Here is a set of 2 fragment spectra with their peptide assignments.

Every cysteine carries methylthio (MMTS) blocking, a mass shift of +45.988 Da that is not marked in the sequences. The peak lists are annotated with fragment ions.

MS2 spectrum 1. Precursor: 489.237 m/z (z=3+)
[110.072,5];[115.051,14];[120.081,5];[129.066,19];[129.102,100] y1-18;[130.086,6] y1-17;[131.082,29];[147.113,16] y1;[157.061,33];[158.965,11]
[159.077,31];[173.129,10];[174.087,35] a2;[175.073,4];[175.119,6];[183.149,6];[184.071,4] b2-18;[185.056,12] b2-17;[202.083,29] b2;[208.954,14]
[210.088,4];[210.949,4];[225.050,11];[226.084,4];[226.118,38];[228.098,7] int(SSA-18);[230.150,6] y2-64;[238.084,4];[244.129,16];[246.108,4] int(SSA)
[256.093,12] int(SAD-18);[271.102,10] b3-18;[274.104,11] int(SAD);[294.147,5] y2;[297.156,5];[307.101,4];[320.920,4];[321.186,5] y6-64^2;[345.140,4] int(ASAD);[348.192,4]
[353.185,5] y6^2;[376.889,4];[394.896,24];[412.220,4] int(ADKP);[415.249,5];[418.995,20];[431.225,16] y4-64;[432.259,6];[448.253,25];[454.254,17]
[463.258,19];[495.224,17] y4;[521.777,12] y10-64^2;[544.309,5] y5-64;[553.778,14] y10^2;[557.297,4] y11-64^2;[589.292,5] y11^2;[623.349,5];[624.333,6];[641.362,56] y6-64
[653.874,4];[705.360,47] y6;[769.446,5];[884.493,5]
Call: NSSASADKPLSNM[Oxidation]K
Posterior probability: 99%
Elemental formula: C58H100N18O24S
Theoretical neutral mass: 1464.6879 Da
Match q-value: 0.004
Precursor neutral mass: 1464.689 Da
Order not fixed by the main ion series: N1-S2, S5-K8, P9-L10, S11-N12

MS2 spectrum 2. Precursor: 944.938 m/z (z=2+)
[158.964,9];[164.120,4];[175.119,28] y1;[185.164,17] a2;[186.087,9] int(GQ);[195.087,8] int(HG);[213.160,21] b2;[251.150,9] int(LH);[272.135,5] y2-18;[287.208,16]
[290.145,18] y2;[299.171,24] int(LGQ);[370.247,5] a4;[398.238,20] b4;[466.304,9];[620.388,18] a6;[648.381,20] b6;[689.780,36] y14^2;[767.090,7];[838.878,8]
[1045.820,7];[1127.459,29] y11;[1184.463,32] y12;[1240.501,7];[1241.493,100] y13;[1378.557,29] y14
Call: VLGQLHGGPSSCSATGTN[Deamidated]R
Posterior probability: 85%
Elemental formula: C75H125N25O28S2
Theoretical neutral mass: 1887.8567 Da
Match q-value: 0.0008
Precursor neutral mass: 1887.861 Da
Order not fixed by the main ion series: V1-L2, G3-Q4, P9-T17

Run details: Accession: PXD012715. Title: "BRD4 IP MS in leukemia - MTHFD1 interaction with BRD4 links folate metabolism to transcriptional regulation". The sample under study is from Homo sapiens. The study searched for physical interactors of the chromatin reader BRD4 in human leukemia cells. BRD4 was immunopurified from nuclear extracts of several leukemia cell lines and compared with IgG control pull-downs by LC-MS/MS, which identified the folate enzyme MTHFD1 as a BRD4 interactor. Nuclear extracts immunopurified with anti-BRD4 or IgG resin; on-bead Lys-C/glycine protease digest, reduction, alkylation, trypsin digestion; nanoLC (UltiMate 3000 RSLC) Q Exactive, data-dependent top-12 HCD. Experimental condition: material: nuclear extract of leukemia cells; treatment: anti-BRD4 pull-down; extract: BRD4 immunopurification, on-bead digest. enzyme=trypsin. How were the spectra acquired? On Q Exactive, using HCD.